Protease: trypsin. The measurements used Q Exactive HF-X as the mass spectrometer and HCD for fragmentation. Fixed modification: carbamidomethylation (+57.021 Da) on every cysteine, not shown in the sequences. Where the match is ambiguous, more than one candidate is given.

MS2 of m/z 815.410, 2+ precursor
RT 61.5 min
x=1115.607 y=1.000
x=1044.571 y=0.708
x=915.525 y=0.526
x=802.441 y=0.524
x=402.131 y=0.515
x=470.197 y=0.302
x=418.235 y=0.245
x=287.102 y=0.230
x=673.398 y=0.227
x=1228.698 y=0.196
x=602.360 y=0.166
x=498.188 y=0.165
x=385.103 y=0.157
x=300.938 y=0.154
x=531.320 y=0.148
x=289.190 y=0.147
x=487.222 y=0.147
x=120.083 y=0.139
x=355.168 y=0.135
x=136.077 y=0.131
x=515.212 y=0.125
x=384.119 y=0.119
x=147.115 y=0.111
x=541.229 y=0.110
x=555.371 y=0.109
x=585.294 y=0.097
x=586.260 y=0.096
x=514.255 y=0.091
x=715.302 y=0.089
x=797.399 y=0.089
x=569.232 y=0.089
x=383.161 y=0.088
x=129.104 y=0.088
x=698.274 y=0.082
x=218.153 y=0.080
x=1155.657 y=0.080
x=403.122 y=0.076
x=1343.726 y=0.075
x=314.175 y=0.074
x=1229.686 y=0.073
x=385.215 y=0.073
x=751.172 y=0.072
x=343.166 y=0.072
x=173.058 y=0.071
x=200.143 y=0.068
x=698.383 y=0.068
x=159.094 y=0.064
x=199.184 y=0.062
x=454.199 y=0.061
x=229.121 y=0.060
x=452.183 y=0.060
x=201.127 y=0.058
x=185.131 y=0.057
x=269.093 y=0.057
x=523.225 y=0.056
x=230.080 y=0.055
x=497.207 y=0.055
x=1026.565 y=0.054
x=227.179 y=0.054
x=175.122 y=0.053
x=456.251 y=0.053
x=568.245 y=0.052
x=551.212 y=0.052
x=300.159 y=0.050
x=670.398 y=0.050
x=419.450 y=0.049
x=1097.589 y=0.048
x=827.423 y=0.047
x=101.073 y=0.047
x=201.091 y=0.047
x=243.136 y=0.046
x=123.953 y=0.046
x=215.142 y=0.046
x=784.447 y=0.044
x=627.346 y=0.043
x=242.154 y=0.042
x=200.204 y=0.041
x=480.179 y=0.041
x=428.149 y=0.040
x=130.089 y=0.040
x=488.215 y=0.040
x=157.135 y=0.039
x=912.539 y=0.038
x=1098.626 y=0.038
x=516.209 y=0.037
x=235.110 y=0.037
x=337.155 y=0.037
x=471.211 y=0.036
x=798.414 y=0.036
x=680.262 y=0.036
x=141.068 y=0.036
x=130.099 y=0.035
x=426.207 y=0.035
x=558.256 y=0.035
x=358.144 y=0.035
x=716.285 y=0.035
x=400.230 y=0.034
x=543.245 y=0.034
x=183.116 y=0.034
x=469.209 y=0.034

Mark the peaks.
ion	m/z
y1-H2O	129.104
y1-NH3	130.089
y1	147.115
internal-LA-CO	157.135
b2	173.058
internal-LA	185.131
y2-H2O	200.143
internal-AE	201.091
y2-NH3	201.127
internal-EI-CO	215.142
y2	218.153
internal-DL	229.121
internal-ND	230.080
internal-EI	243.136
b3-H2O	269.093
b3	287.102
y3	289.190
internal-DLA	300.159
internal-LAE	314.175
internal-NDL	343.166
b4-H2O	384.119
b4-NH3	385.103
internal-IEAA	385.215
y4-H2O	400.230
b4	402.131
y4	418.235
a5	487.222
b5-H2O	497.207
b5-NH3	498.188
b5	515.212
y5	531.320
a6	558.256
b6-H2O	568.245
b6-NH3	569.232
b6	586.260
y6	602.360
y7	673.398
b7-NH3	698.274
b7	715.302
y8	802.441
y9	915.525
y10-H2O	1026.565
y10	1044.571
y11-H2O	1097.589
y11	1115.607
y12	1228.698
y13	1343.726

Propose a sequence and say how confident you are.
DGNDLAEIEAAIEAAK (0.95)

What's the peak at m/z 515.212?
The peak at m/z 515.212 is assigned to b5, which represents the first 5 residues (DGNDL), charge 1+.

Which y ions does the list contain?
y1, y2, y3, y4, y5, y6, y7, y8, y9, y10, y11, y12 and y13.